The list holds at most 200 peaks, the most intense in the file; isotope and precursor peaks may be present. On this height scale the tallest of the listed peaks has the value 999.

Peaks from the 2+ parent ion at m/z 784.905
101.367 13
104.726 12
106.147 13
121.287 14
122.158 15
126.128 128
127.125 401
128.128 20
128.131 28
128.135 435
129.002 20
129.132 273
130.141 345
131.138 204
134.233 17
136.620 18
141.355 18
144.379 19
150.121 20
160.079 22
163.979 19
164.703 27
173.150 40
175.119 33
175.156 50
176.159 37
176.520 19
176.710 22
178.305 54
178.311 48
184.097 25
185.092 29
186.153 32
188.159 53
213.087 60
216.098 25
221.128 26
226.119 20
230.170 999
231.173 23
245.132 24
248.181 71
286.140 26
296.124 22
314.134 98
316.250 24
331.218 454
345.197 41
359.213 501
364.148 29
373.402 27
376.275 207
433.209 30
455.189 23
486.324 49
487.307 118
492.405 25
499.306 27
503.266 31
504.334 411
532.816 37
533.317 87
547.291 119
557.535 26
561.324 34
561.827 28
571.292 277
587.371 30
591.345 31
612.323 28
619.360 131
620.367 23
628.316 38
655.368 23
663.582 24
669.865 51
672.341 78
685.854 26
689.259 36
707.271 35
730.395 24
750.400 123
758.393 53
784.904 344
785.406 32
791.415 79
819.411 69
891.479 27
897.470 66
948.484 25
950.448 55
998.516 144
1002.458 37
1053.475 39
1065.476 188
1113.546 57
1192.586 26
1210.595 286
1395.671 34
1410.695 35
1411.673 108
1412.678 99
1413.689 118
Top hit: [+229.1629]-EPDTFMDQK[+229.1629]
Estimated confidence: very high
Modifications: a TMT 6/10/11-plex tag on the N-terminus and a TMT 6/10/11-plex tag on K9; Chemical formula: C63[13C]8H111N13[15N]2O22S; Theoretical neutral mass: 1567.7958 Da; Share of listed intensity explained: 75%; Protein: Cadherin-1 (Cdh1, P09803); Taxon: Mus musculus; Residues whose order the peaks leave open: none
Peak annotations:
tag ion	230.17
b1	359.21
a1	331.22
reporter	128.14
y2	504.33
reporter	127.13
reporter	130.14
prec 2+	784.90
y8	1210.60
b3	571.29
reporter	129.13
y1	376.28
reporter	131.14
b7	1065.48
y6	998.52
y3	619.36
reporter	126.13
y4	750.40
y2-NH3	487.31
int. PDT	314.13
a5	791.42
b4	672.34
b5	819.41
y5	897.47
int. PD	213.09
y7	1113.55
b6	950.45
y2-H2O	486.32
int. PDTFMD	707.27
prec 2+ iso1	785.41
int. DTF	364.15
int. PD-CO	185.09
reporter	128.13
y8-H2O	1192.59
tag ion iso1	231.17
y3 iso1	620.37
int. PDT-H2O	296.12
reporter	128.13

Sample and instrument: Organism: Mus musculus. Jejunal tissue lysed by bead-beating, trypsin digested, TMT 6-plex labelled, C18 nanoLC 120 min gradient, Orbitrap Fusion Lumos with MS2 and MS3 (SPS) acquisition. Recorded for this sample: material: jejunal tissue. The proteins were cleaved with trypsin. Fragmentation: HCD; instrument: Orbitrap Fusion Lumos.